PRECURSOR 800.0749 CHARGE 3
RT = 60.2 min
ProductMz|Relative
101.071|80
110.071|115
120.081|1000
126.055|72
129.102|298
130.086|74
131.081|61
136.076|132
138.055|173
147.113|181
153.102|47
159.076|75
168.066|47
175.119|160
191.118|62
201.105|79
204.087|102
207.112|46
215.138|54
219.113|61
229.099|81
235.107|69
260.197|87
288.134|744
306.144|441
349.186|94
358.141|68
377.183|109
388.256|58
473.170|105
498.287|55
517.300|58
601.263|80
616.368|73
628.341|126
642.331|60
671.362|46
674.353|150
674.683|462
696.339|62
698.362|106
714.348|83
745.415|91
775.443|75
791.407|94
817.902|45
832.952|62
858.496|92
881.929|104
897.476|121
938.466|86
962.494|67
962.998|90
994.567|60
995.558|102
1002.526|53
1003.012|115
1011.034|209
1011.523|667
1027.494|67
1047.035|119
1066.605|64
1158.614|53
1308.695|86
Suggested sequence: ASFAPMEDKLNQAHLEVQ[Deamidated]QLK (prob. 90%); alternatively ASFAPMEDKLNQAHLEVQQ[Deamidated]LK (prob. 5%)
The fragments leave the site open.
Modifications: deamidation on Q18; Theoretical neutral mass: 2397.1998 Da; Share of listed intensity explained: 71%; Protein: Outer dense fiber protein 2 (ODF2, Q5BJF6); Organism: Homo sapiens; Neutral mass: 2397.203 Da; Residues the ladder does not order: A1-S2, K9-L10, N11-Q12
Labelled peaks under the best match: 101.071 imm. Q | 110.071 imm. H | 120.081 imm. F | 129.102 y(1)-H2O | 130.086 y(1)-NH3 | 131.081 a(2) | 147.113 y(1) | 159.076 b(2) | 191.118 internal FA-CO | 201.105 internal PM-CO | 207.112 internal SF-CO | 219.113 internal FA | 229.099 internal PM | 235.107 internal SF | 260.197 y(2) | 288.134 b(3)-H2O | 306.144 b(3) | 349.186 a(4) | 377.183 b(4) | 388.256 y(3) | 473.170 internal PMED | 498.287 y(8)^2+ | 517.300 y(4) | 601.263 internal PMEDK | 616.368 y(5) | 698.362 y(18)^3+ | 714.348 internal PMEDKL | 745.415 y(6) | 775.443 y(13)^2+ | 832.952 y(14)^2+ | 858.496 y(7) | 897.476 y(15)^2+ | 962.998 y(16)^2+ | 995.558 y(8) | 1002.526 y(17)-H2O^2+ | 1003.012 y(17)-NH3^2+ | 1011.523 y(17)^2+ | 1047.035 y(18)^2+ | 1066.605 y(9) | 1308.695 y(11)

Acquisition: The sample analysed here came from Homo sapiens. Conditions of this sample: material: ejaculated spermatozoa. The proteins had been digested by trypsin. How were the ions fragmented? By HCD.